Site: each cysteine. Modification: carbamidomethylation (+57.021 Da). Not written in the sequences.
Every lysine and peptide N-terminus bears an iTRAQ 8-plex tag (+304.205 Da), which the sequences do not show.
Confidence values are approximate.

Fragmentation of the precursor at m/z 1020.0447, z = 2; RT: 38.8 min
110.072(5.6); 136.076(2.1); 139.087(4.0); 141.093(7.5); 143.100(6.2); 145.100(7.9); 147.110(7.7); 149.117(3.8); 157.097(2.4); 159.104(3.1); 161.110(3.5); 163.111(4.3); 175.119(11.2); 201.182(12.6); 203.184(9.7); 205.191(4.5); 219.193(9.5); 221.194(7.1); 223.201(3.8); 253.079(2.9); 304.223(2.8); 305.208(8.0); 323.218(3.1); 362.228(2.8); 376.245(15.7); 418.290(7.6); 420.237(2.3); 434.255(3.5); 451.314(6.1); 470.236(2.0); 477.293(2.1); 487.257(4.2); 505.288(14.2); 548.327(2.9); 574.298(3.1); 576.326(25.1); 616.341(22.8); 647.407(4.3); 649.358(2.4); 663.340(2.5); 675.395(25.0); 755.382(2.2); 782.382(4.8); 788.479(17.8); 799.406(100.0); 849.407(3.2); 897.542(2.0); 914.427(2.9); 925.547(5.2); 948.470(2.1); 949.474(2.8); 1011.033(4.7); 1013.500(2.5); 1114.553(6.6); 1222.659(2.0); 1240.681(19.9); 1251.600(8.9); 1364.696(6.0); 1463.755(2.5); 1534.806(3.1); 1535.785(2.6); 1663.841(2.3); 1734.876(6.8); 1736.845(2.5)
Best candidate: AEAVLHTVDPQSPTNR (confident)
Modified residues: only the fixed ones
Formula: C80[13C]7H143N26[15N]O29
Mass error: -0.1 ppm
Explained intensity: 62%
Cleavages seen: 12 of 15
Protein: Regucalcin (C7M84_013350, A0A423SWB6)
Position in protein: 100-115
Protein's organism: Penaeus vannamei
Peak assignments: 799.41 -> y7 | 576.33 -> b3 | 675.40 -> b4 | 1240.68 -> b9 | 788.48 -> b5 | 376.25 -> b1 | 505.29 -> b2 | 175.12 -> y1 | 1251.60 -> y11 | 1114.55 -> y10 | 1364.70 -> y12 | 110.07 -> imm H | 925.55 -> b6 | 782.38 -> y7-NH3 | 1011.03 -> prec-H2O++ | 487.26 -> y4 | 1534.81 -> y14 | 574.30 -> y5 | 914.43 -> y8 | 548.33 -> a3 | 1535.79 -> b12-NH3 | 1463.76 -> y13 | 1013.50 -> y9 | 1663.84 -> y15 | 477.29 -> a2 | 1222.66 -> b9-H2O | 470.24 -> y4-NH3 | 897.54 -> a6

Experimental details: This sample is of Penaeus vannamei origin. Shrimp (Penaeus vannamei) were injected with dsRNA against interferon regulatory factor (PvIRF) or control EGFP dsRNA, then infected with white spot syndrome virus 12 h later. Hepatopancreas was collected 12 h after infection, pooled into three subgroups per group, and profiled by iTRAQ quantitative proteomics. The protease here was trypsin. Instrument of acquisition: Q Exactive HF.